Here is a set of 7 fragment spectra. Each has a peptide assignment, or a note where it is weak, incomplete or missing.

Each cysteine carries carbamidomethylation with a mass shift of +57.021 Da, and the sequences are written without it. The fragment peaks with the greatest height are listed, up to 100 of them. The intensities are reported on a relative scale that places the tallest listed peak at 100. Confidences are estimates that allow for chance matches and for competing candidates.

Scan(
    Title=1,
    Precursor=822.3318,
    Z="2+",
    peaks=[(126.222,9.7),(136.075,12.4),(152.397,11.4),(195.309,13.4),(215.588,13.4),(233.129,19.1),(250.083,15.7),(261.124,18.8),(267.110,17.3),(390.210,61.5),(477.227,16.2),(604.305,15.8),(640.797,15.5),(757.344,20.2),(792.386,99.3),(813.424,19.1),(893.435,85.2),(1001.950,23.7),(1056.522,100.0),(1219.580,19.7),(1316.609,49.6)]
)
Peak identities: none made
ID: no confident match
Measured neutral mass: 1642.649 Da

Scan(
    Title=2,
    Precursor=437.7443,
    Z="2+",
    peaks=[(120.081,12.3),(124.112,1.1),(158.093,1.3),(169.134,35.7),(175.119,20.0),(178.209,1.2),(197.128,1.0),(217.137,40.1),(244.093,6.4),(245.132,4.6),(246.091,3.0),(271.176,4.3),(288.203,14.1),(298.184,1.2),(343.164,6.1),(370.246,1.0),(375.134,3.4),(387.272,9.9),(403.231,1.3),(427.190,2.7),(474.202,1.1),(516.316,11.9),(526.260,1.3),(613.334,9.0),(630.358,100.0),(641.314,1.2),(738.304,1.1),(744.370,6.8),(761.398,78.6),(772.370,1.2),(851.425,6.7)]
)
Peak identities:
630.358  y5+
761.398  y6+
217.137  a2+
175.119  y1+
288.203  y2+
516.316  y4+
387.272  y3+
613.334  y5-NH3+
744.370  y6-NH3+
244.093  internal NE
343.164  internal NEV
245.132  b2+
271.176  y2-NH3+
375.134  internal MNE
246.091  internal MN
158.093  y1-NH3+
474.202  internal MNEV
370.246  y3-NH3+
ID: IMNEVIR - 98%
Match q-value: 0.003
Measured neutral mass: 873.474 Da
Residues the ladder does not order: none

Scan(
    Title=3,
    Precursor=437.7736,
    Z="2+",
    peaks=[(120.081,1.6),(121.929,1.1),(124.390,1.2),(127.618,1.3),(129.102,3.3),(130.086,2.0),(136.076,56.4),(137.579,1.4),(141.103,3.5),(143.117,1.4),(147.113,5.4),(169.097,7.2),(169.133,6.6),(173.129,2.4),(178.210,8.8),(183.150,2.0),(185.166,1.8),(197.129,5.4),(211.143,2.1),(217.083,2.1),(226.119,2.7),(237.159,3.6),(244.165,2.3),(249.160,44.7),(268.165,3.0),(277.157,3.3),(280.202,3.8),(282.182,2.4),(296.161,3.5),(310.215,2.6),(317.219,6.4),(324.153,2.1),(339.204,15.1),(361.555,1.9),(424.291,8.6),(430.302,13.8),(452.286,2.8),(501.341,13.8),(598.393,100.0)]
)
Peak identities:
598.393  y6+
136.076  immonium Y
249.160  a2+
339.204  internal PALG
501.341  y5+
430.302  y4+
169.097  internal PA
317.219  y3+
147.113  y1+
141.103  internal PA-CO
277.157  b2+
129.102  y1-H2O+
452.286  internal PALGL
282.182  internal LPA
211.143  internal LP
183.150  internal LP-CO
130.086  y1-NH3+
ID: YLPALGLK - 80%
Measured neutral mass: 873.533 Da

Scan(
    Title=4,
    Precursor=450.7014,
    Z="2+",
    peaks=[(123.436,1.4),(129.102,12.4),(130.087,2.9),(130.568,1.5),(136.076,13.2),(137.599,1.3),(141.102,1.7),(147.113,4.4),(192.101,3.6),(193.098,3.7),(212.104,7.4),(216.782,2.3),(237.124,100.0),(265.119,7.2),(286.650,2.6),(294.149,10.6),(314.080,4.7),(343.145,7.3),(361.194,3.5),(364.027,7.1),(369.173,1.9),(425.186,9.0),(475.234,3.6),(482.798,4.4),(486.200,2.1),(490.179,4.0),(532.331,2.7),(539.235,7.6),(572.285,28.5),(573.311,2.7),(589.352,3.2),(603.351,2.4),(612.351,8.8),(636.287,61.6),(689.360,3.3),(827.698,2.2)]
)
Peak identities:
237.124  a2+
636.287  y5+
572.285  y5-CH4SO+
136.076  immonium Y
129.102  y1-H2O+
294.149  y2+
425.186  y3+
539.235  y4+
212.104  internal PN
343.145  internal PNM
265.119  b2+
147.113  y1+
490.179  internal PNMM(+15.99)
475.234  y4-CH4SO+
361.194  y3-CH4SO+
130.087  y1-NH3+
ID: TYPNMM(+15.99)K - 85%
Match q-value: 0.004
Measured neutral mass: 899.388 Da
Residues the ladder does not order: T1-Y2

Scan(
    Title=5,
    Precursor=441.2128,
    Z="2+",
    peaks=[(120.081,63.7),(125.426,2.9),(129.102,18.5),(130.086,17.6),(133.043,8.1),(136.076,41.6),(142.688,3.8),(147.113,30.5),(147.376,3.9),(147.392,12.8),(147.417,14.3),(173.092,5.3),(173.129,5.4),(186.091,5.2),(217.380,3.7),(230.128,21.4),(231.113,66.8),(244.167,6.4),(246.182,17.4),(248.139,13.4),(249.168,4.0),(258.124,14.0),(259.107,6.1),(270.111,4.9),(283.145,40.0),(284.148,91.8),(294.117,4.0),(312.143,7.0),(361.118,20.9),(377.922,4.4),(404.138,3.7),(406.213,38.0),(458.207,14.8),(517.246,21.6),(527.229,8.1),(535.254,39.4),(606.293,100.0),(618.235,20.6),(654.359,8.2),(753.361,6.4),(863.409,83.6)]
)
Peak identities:
606.293  y5+
120.081  immonium F
535.254  y4+
406.213  y3+
147.113  y1+
517.246  y4-H2O+
361.118  internal AEC
618.235  b5-H2O+
129.102  y1-H2O+
130.086  y1-NH3+
246.182  y2+
458.207  b4-H2O+
258.124  b2-H2O+
248.139  a2+
133.043  immonium C(cam)
753.361  y6+
259.107  b2-NH3+
ID: QFAECVK - 98%
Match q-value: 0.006
Measured neutral mass: 880.411 Da
Residues the ladder does not order: none

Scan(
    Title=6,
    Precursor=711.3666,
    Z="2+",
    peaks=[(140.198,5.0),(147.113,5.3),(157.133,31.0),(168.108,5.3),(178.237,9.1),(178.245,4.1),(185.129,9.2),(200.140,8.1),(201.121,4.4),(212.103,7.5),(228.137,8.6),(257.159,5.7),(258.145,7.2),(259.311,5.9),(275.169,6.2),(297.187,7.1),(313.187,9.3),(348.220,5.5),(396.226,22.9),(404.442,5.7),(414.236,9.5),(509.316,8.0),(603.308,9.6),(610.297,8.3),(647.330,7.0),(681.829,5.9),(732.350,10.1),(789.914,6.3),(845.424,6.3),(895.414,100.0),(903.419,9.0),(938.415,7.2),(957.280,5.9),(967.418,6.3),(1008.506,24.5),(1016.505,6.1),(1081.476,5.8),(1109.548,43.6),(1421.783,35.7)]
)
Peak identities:
1109.548  y8+
1008.506  y7+
396.226  b5-H2O+
414.236  b5+
313.187  b4+
200.140  y2-H2O+
147.113  y1+
201.121  y2-NH3+
ID: VAAATWFYFFAK - 65%
Measured neutral mass: 1420.719 Da

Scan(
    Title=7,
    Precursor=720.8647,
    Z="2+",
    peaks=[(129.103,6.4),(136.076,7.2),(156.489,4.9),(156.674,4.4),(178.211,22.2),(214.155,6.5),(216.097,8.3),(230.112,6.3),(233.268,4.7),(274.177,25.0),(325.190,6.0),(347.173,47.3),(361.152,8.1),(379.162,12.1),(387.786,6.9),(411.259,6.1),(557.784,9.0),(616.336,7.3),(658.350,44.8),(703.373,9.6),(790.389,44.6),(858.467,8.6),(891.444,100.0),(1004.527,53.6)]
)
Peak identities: none made
ID: no reliable match
Measured neutral mass: 1439.715 Da

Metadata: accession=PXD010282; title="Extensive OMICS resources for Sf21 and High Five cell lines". The study's record names Spodoptera frugiperda and Trichoplusia ni. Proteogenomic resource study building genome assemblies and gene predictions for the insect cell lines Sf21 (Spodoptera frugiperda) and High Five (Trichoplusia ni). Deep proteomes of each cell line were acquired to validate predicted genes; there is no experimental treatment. Enzyme: trypsin. These are deconvoluted peaks, so an ion of higher charge, the precursor included, can appear at its 1+ m/z.